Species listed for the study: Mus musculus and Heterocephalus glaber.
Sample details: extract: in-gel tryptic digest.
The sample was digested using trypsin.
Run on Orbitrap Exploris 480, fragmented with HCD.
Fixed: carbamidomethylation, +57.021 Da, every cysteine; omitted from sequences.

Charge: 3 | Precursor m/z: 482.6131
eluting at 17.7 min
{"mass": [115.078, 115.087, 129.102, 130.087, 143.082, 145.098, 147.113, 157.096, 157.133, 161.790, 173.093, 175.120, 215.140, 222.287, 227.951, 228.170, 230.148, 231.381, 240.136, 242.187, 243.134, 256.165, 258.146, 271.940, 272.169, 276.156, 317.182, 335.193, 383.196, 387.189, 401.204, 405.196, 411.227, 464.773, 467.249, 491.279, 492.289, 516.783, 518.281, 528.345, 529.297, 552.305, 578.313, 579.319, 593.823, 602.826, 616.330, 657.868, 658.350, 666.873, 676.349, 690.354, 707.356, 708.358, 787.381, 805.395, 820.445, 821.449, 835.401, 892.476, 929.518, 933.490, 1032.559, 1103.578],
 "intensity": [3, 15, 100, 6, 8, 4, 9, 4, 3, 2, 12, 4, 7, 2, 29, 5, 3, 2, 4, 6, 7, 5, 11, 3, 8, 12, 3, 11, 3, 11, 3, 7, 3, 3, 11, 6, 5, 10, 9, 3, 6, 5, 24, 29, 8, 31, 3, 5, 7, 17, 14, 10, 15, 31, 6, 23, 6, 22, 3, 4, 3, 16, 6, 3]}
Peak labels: y1-H2O 129.102 | y11^2 602.826 | y7 805.395 | y12^2 666.873 | y8 933.490 | y6 676.349 | y2 276.156 | y2-H2O 258.146 | y8^2 467.249 | y3-H2O 387.189 | y9^2 516.783 | y1 147.113 | y4 518.281 | y11-H2O^2 593.823 | y3 405.196 | y9 1032.559 | b2 242.187 | y7-H2O 787.381 | y1-NH3 130.087 | y10^2 552.305 | y12-H2O^2 657.868 | int(ESAI) 401.204 | b9^2 464.773
Proposed peptides:
1) IKTAVKESAIEEK	0.99
PTMs: none; Share of listed intensity explained: 50%; Cleavages seen: 11 of 12; Taxon: Heterocephalus glaber; Measured neutral mass: 1444.817 Da; Stretches of unproven order: S8-A9
Looks chimeric with: AALESGVSTK/2 at m/z 481.76, with b2 143.082 | b3 256.165 | y3 335.193 | y6 578.313 | y7 707.356 | y8 820.445